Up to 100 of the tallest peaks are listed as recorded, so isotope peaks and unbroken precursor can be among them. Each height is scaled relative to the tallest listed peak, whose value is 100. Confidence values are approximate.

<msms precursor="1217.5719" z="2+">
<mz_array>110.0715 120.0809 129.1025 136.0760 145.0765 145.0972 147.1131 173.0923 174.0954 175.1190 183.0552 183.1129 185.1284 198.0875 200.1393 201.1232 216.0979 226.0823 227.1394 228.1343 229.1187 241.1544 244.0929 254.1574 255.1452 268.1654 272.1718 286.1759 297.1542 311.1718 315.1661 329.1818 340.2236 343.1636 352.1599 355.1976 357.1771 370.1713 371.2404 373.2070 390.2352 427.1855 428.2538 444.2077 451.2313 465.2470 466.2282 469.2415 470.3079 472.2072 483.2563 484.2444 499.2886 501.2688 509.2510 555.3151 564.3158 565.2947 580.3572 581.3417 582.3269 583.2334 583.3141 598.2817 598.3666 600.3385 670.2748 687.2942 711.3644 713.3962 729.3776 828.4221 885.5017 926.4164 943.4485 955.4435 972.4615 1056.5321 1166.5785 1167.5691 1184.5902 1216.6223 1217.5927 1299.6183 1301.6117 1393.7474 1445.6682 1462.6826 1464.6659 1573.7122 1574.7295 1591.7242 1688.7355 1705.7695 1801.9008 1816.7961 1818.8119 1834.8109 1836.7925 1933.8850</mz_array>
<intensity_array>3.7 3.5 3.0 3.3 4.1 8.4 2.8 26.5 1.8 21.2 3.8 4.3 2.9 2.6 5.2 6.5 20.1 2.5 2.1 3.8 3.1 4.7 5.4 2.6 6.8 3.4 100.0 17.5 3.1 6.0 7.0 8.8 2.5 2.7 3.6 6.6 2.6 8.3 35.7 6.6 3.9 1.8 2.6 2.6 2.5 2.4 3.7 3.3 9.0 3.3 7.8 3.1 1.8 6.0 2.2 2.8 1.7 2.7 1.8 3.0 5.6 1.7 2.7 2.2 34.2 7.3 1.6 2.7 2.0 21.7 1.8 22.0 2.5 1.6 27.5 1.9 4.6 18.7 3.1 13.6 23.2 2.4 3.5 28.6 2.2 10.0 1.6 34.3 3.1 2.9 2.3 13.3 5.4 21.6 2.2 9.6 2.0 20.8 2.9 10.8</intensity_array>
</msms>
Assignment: TALSQVENEYDQLDDDQVVPR
Assignment confidence: high, 99%
PTMs: none | Formula: C102H160N28O41 | Calculated mass: 2433.1296 Da | Mass error: -0.1 ppm | Share of listed intensity explained: 86% | Bond coverage: 19 of 20 | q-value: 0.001 | Observed mass: 2433.129 Da | Cleavage: one end was not made by the enzyme | Residues the ladder does not order: T1-A2
Assignments:
  175.1190 y1
  272.1718 y2
  371.2404 y3
  470.3079 y4
  598.3666 y5
  713.3962 y6
  828.4221 y7
  943.4485 y8
  1056.5321 y9
  1184.5902 y10
  1299.6183 y11
  1462.6826 y12
  1591.7242 y13
  1705.7695 y14
  1834.8109 y15
  1933.8850 y16
  173.0923 b2
  286.1759 b3
  373.2070 b4
  501.2688 b5
  600.3385 b6
  729.3776 b7
  972.4615 b9
  1836.7925 b16
  255.1452 y2-NH3
  581.3417 y5-NH3
  926.4164 y8-NH3
  1166.5785 y10-H2O
  1167.5691 y10-NH3
  1573.7122 y13-H2O
  1688.7355 y14-NH3
  1816.7961 y15-H2O
  268.1654 b3-H2O
  355.1976 b4-H2O
  483.2563 b5-H2O
  484.2444 b5-NH3
  582.3269 b6-H2O
  583.3141 b6-NH3
  711.3644 b7-H2O
  955.4435 b9-NH3
  145.0972 a2
  183.1129 internal LS-H2O
  185.1284 internal AL
  198.0875 internal SQ-H2O
  200.1393 internal QV-CO
  201.1232 internal LS
  216.0979 internal SQ
  226.0823 internal EN-H2O
  228.1343 internal QV
  229.1187 internal VE
  244.0929 internal EN
  297.1542 internal SQV-H2O
  311.1718 internal LSQ-H2O
  315.1661 internal SQV
  329.1818 internal LSQ
  343.1636 internal VEN
  357.1771 internal QVE
  428.2538 internal LSQV
  444.2077 internal SQVE
  472.2072 internal VENE
  136.0760 Imm-Y
  174.0954 b2 iso1

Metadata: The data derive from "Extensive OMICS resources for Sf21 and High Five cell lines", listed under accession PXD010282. The study's record names Spodoptera frugiperda and Trichoplusia ni. Sample conditions: strain: Sf21; material: cells; extract: tryptic peptides, high pH reversed-phase prefractionated; method: MaxQuant Andromeda peak list, HCD FTMS. The sample was digested using trypsin. Fragment m/z values are singly charged equivalents where a charge could be assigned, and as recorded otherwise.